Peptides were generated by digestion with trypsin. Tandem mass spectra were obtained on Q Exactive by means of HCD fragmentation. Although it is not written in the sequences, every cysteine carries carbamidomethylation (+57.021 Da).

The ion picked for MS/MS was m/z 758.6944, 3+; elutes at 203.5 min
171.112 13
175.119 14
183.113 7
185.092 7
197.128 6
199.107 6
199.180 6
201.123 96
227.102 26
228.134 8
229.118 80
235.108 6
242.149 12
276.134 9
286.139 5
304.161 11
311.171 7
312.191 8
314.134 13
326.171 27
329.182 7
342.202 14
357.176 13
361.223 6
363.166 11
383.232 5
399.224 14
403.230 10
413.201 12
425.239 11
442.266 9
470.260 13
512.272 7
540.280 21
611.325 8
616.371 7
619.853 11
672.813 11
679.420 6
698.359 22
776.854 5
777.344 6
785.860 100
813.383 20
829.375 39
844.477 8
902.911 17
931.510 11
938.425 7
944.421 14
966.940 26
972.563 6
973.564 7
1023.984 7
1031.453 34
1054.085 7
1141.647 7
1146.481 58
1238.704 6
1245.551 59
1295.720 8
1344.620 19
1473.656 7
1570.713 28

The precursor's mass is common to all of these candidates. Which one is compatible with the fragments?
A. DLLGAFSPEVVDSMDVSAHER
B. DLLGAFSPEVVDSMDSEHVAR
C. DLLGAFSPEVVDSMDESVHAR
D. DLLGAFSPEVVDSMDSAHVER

The answer is D.

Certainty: secure
Peak identities: 171.112 int(LG), 175.119 y1, 185.092 int(SP), 199.107 int(PE-CO), 201.123 a2, 227.102 int(PE), 229.118 b2, 235.108 int(FS), 242.149 int(LGA), 276.134 int(GAF), 304.161 y2, 314.134 int(SPE), 326.171 int(PEV), 342.202 b3, 363.166 int(GAFS), 399.224 b4, 403.230 y3, 413.201 int(SPEV), 425.239 int(PEVV), 442.266 a5, 470.260 b5, 611.325 y5, 672.813 y12^2, 698.359 y6, 776.854 y14-H2O^2, 777.344 y14-NH3^2, 785.860 y14^2, 813.383 y7, 829.375 y15^2, 902.911 y16^2, 938.425 y17^2, 944.421 y8, 966.940 y18^2, 1031.453 y9, 1146.481 y10, 1245.551 y11, 1344.620 y12, 1473.656 y13, 1570.713 y14